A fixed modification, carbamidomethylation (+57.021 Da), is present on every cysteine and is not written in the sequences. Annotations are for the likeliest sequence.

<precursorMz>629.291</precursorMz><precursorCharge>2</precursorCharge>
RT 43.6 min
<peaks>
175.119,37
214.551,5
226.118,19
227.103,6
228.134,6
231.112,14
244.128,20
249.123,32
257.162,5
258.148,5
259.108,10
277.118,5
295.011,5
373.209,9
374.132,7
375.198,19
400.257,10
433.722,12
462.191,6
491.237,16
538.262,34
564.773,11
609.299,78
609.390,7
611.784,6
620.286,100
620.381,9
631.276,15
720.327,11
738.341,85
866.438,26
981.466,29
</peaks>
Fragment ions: y1 +R = 175.119, y3 +AE = 375.198, y4 +Y = 538.262, y5 +A = 609.299, y6 +E = 738.341, y7 +K = 866.438, y7²⁺ = 433.722, y8 +D = 981.466, y8²⁺ = 491.237, y9²⁺ +F = 564.773, b2 +EF = 277.118, b6 = 720.327, b2-H2O = 259.108, b3-H2O = 374.132, b5-H2O = 631.276, a2 = 249.123, p-H2O²⁺ = 620.286, int. DK = 244.128
ID: EFDKEAYAER
Assignment confidence: near certain
Modifications: none
Elemental formula: C55H80N14O20
Calculated mass: 1256.5673 Da
Share of listed intensity explained: 83%
Cleavages seen: 8 of 9
From protein: Large ribosomal subunit protein uL10 (rplJ, O67760)
Species: Aquifex aeolicus
Order not fixed by the main ion series: A8-E9

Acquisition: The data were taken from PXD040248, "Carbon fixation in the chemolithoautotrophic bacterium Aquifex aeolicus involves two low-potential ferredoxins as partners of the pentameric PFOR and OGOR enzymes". Organism(s): Aquifex aeolicus. The sample: strain: VF5; material: cells; medium: SME mineral medium with thiosulfate under H2/CO2; time: late exponential phase; extract: total protein extract (5% SDS), S-Trap digestion. Proteins were proteolysed with trypsin. The instrument was Q Exactive, and the fragmentation method was HCD.